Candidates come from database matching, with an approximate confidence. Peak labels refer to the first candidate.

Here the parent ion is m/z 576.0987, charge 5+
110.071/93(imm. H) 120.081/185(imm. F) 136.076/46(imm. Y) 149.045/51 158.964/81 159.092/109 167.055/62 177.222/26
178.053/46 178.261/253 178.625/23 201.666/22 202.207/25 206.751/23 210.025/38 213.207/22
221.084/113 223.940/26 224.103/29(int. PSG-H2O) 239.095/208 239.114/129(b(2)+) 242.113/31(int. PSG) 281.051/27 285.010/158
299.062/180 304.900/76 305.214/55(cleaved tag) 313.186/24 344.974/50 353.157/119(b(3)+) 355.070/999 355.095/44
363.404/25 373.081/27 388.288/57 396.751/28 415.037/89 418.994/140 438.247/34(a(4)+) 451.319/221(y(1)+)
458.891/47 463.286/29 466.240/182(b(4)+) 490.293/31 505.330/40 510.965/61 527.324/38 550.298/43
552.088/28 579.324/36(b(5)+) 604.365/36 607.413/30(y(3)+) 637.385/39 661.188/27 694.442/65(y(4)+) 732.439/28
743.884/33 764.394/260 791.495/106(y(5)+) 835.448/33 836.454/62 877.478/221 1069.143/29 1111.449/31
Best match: THNILFSTDYETHEFHLPSGVK(+304.21) 0.90
PTMs: a TMTpro tag on K22 | Matched intensity: 25% | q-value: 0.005 | Observed mass: 2875.457 Da

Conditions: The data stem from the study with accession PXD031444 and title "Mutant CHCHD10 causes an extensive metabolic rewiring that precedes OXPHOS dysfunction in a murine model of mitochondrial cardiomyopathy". The biological source of the sample is Mus musculus. Sample conditions: material: heart. The peptides come from proteins digested with trypsin. Spectra were recorded on Orbitrap Fusion Lumos using HCD fragmentation.